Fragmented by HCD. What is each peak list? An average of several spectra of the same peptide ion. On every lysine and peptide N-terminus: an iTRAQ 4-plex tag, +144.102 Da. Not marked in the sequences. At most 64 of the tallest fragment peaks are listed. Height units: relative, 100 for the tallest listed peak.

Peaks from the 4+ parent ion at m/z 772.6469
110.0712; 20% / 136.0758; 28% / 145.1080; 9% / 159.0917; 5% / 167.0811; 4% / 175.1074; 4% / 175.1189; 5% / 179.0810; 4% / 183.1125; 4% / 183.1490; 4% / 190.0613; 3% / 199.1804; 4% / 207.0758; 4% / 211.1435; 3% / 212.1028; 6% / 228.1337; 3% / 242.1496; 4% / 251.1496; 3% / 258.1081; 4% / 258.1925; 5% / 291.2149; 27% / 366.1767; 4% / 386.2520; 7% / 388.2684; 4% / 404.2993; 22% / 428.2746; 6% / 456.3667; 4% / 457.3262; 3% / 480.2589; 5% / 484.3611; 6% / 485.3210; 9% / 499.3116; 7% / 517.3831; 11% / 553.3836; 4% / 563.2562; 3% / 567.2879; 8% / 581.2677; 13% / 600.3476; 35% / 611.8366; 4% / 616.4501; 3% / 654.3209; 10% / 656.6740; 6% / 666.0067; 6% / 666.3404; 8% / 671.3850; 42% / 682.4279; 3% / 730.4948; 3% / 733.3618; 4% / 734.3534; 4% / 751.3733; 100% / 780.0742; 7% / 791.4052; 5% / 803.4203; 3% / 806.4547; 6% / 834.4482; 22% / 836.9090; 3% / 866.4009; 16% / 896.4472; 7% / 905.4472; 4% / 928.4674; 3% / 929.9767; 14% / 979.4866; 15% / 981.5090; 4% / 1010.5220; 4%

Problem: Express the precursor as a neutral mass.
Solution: Evaluating 4 × (m/z − 1.00728) gives 3086.558 Da.

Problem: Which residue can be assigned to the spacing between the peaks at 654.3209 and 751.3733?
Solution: A difference of 97.0524 is observed; it matches proline (P), residue mass 97.0528.

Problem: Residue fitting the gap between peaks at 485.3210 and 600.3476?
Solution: gap=115.0266; residue=aspartate (D); residue mass=115.0269

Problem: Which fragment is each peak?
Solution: 175.1189 y1 +R; 480.2589 y4 +FTG; 567.2879 y5 +S; 654.3209 y6 +S; 751.3733 y7 +P; 866.4009 y8 +D; 979.4866 y9 +L; 905.4472 y16²⁺; 1010.5220 y18²⁺ +PI; 258.1925 b1 +I; 386.2520 b2 +Q; 485.3210 b3 +V; 600.3476 b4 +D; 671.3850 b5 +A; 834.4482 b6 +Y; 981.5090 b7 +F; 929.9767 b15²⁺; 666.0067 b16³⁺ +H; 733.3618 y7-H2O; 734.3534 y7-NH3; 896.4472 y16-H2O²⁺; 457.3262 a3; 806.4547 a6; 183.1490 PI-CO internal; 211.1435 PI internal; 228.1337 QV internal; 242.1496 QL internal; 251.1496 IH internal; 366.1767 LDH internal; 110.0712 immonium H; 136.0758 immonium Y; 145.1080 tag ion; 666.3404 b16³⁺ isotope

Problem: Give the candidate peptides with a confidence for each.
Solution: IQVDAYFSPIHSQLDHLLDPSSFTGR, probability 99%

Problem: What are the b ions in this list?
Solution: b1, b2, b3, b4, b5, b6, b7, b15 and b16.